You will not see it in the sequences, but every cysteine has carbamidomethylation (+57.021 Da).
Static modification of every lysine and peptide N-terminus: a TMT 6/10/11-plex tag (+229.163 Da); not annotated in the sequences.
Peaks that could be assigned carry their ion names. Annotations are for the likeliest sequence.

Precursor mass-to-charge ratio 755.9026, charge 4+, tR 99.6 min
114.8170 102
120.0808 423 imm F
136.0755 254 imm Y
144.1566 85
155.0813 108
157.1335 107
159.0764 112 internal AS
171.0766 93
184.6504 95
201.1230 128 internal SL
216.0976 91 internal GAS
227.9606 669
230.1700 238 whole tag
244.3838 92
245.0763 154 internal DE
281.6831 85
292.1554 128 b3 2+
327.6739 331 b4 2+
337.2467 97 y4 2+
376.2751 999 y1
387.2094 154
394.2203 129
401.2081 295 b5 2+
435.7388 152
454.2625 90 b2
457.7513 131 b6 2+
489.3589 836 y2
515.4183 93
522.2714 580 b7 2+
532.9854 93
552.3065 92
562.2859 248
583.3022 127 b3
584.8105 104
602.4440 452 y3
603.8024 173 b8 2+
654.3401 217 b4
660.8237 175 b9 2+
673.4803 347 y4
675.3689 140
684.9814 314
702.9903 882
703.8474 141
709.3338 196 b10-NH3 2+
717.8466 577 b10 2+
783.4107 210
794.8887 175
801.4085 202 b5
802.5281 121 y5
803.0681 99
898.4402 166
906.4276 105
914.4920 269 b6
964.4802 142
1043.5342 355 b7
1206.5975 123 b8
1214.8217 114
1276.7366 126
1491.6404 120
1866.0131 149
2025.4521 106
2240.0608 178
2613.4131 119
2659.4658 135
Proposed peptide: SHEAFLEYNNLGASLDEVEAILK
Confidence: very strong, 99%
PTMs: only the fixed ones
Elemental formula: C130[13C]8H216N30[15N]2O43
Calculated monoisotopic mass: 3019.5908 Da
Explained intensity: 58%
Cleavages seen: 14 of 22
From protein: Karst, isoform E (kst, A8JNJ6)
Location: 1360-1382
Precursor neutral mass: 3019.581 Da

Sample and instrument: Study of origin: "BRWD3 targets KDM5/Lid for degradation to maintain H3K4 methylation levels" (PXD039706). Sample origin: Drosophila melanogaster. Sample conditions: material: embryos; time: 18-24 h after egg laying; extract: anti-HA immunoprecipitation; mixed conditions: BRWD3-HA IP and Oregon-R control IP, 3 replicates each. enzyme=trypsin. Spectra were acquired by HCD fragmentation; the instrument was Orbitrap Fusion.